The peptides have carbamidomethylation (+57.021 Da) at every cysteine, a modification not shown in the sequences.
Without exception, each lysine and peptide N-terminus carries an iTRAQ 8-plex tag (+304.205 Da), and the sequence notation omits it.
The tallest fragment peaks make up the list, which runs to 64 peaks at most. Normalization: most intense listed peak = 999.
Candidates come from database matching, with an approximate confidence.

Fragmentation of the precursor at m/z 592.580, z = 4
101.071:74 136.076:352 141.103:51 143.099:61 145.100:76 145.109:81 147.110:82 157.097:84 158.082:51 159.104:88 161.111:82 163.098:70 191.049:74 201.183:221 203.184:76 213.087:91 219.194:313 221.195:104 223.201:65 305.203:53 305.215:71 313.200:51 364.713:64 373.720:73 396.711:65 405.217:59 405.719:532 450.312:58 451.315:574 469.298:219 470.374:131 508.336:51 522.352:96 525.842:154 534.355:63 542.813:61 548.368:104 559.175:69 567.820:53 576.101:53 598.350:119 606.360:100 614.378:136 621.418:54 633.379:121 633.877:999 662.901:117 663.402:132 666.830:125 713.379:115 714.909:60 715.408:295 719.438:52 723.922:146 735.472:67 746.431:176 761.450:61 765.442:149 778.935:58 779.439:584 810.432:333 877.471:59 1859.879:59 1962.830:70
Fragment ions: 451.315 y1 +K; 598.350 y2 +M(ox); 713.379 y3 +D; 810.432 y4 +P; 405.719 y4^2; 469.298 b3^2 +AKE; 525.842 b4^2 +L; 633.877 b6^2 +TD; 715.408 b7^2 +Y; 779.439 b8^2 +Q; 534.355 y2-CH4SO; 746.431 y4-CH4SO; 373.720 y4-CH4SO^2; 396.711 y4-H2O^2; 213.087 int(PD); 101.071 Q immonium; 136.076 Y immonium; 305.215 cleaved tag
Candidate sequences:
1) AKELTDYQPDM(ox)K (confidence 99%)
Molecular formula: C83[13C]21H171N24[15N]3O32S
Theoretical neutral mass: 2366.2920 Da
Share of listed intensity explained: 55%
Precursor neutral mass: 2366.291 Da
Order not fixed by the main ion series: A1-E3, T5-D6

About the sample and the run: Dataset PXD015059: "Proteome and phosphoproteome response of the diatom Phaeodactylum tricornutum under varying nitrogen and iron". The sample was sourced from Phaeodactylum tricornutum. Recorded for this sample: material: cells; fraction: fraction 1. Measurements were performed with LTQ Orbitrap Velos as the instrument.